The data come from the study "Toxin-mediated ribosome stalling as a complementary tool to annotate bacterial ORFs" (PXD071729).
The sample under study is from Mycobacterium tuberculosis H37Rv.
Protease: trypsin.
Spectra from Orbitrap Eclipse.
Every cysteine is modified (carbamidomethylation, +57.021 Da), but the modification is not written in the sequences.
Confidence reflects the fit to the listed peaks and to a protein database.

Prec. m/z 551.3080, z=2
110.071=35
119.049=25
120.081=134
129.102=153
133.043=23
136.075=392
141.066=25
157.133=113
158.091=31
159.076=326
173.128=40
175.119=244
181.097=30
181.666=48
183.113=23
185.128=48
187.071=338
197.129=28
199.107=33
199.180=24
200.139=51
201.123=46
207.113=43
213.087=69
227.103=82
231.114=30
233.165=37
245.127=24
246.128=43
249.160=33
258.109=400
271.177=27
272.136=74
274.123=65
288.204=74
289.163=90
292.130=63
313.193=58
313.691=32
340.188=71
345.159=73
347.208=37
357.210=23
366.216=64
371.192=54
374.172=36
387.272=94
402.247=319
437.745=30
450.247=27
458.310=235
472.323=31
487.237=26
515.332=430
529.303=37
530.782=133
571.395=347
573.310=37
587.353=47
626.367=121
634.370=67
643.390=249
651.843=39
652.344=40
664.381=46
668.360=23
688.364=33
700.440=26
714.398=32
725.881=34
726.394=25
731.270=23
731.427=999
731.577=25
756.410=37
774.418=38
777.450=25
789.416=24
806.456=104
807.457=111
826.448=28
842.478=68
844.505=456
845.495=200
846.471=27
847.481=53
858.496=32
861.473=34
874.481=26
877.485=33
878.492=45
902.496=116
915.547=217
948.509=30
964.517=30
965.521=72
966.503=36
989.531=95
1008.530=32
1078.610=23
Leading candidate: DAALCLAVLR (prob. 99%)
Mods: only the fixed ones
Formula: C47H84N14O14S
Calculated monoisotopic mass: 1100.6012 Da
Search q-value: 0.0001
Species: Mycobacterium tuberculosis
Observed mass: 1100.601 Da
What each peak is: [(133.04, "imm C(cam)"), (157.13, "int. AL-CO"), (158.09, "y1-NH3"), (159.08, "a2"), (175.12, "y1"), (185.13, "int. AL"), (187.07, "b2"), (246.13, "int. LC-CO"), (258.11, "b3"), (271.18, "y2-NH3"), (274.12, "int. LC"), (288.20, "y2"), (345.16, "int. ALC"), (366.22, "y6^2"), (371.19, "b4"), (387.27, "y3"), (458.31, "y4"), (571.40, "y5"), (714.40, "y6-NH3"), (731.43, "y6"), (844.51, "y7"), (915.55, "y8")]
Likely also present: AKFPELSAYQIINR (3+, m/z 550.64): b2 200.14, y2 289.16, b3 347.21, y3 402.25, y4 515.33, y5 643.39, y6 806.46, y7 877.49, y8 964.52